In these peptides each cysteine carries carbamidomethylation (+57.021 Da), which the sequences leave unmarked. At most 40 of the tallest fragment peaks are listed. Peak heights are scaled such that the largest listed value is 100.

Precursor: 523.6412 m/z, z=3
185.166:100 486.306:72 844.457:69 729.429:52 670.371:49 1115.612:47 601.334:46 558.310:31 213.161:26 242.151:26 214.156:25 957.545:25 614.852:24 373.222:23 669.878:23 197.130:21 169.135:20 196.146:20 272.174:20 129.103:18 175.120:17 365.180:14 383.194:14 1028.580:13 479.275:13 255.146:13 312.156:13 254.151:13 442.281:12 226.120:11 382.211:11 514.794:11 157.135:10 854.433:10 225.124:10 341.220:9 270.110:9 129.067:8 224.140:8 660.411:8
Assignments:
175.120  y1
185.166  a2
213.161  b2
214.156  internal-LQ-CO
242.151  internal-LQ
255.146  y2-NH3
272.174  y2
341.220  b3
373.222  y3
479.275  y8(2+)
486.306  y4
514.794  y9(2+)
558.310  y10(2+)
601.334  y5
614.852  y11(2+)
669.878  y12-H2O(2+)
670.371  y12-NH3(2+)
729.429  y6
844.457  y7
957.545  y8
1028.580  y9
1115.612  y10
Proposed peptide: VLQISAIDKDITPR (prob. 99%)
Formula: C69H121N19O22
Calculated mass: 1567.8934 Da
Matched intensity: 76%
Cleavages seen: 12 of 13
Source protein: Cadherin-5 (CDH5, P33151)
Protein's organism: Homo sapiens
Observed mass: 1567.902 Da

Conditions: The origin of the sample is Homo sapiens. MS2 fragmentation method: HCD.